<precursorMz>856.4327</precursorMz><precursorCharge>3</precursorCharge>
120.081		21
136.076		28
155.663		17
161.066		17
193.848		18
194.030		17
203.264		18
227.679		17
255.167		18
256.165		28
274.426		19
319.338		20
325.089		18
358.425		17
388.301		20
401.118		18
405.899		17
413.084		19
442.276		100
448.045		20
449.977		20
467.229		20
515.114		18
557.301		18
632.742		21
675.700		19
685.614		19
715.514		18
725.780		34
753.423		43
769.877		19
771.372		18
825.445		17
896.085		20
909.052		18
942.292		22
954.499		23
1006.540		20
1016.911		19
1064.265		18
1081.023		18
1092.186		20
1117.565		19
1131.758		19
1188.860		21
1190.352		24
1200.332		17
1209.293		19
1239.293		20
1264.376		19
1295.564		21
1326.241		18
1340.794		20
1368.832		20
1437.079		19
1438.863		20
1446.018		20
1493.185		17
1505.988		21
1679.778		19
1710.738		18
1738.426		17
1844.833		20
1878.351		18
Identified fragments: F immonium 120.08, Y immonium 136.08, b3+ 256.17, y4+ 442.28, y5+ 557.30, y7+ 753.42, y21+++ 771.37, y9+ 954.50, y10+ 1117.57
Match: AAILYDAIAESQGFYNSPVDPAVR
Match probability: 0.90
Close rivals: none close
Modifications: none | Backbone bonds with an ion: 6 of 23 | Protein match: Phosphoserine aminotransferase (CHLRE_07g331550v5, A8IH03) | Protein positions: 313-336 | Precursor neutral mass: 2566.276 Da

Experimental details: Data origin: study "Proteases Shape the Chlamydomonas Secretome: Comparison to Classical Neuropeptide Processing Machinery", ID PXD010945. The origin of the sample is Chlamydomonas reinhardtii. Experimental condition: material: soluble secretome of mating gametes; extract: SDS-PAGE gel slice, tryptic digest. Cleaved with trypsin. The spectra were recorded on Orbitrap Fusion.